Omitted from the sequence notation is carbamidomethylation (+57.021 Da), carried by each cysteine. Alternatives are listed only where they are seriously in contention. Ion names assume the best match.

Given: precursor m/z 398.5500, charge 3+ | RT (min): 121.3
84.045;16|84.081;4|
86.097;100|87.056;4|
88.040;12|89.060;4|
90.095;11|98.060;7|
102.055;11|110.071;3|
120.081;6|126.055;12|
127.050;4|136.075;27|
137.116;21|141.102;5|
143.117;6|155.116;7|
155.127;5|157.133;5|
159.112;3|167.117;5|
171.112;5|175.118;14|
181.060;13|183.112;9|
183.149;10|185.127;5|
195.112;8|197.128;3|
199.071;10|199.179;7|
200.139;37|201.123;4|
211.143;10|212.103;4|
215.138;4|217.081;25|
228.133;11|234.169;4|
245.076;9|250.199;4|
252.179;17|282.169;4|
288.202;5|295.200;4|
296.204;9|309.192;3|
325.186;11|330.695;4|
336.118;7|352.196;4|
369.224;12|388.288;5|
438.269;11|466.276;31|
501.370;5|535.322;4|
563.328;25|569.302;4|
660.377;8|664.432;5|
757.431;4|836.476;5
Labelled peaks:
ion	m/z
y1	175.118
y3	369.224
y4	466.276
y5	563.328
y5^2	282.169
y6	660.377
y6^2	330.695
y7	757.431
y3-NH3	352.196
a2	183.112
imm(E-H2O)	84.045
imm(E)	102.055
Proposed sequence: [Acetyl]-APEPPPPPPPR, 99%
Modifications: acetylation on the N-terminus
Chemical formula: C56H84N14O15
Calculated mass: 1192.6241 Da
Error: +3.4 ppm
Cleavages seen: 6 of 10
Neutral mass: 1192.628 Da
Order not shown by the fragments: A1-P4

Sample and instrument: The sample was taken from Homo sapiens. The sample: material: eutopic endometrial stromal cells; method: SILAC spike-in standard, Q Exactive LC-MS/MS. Ions fragmented via HCD.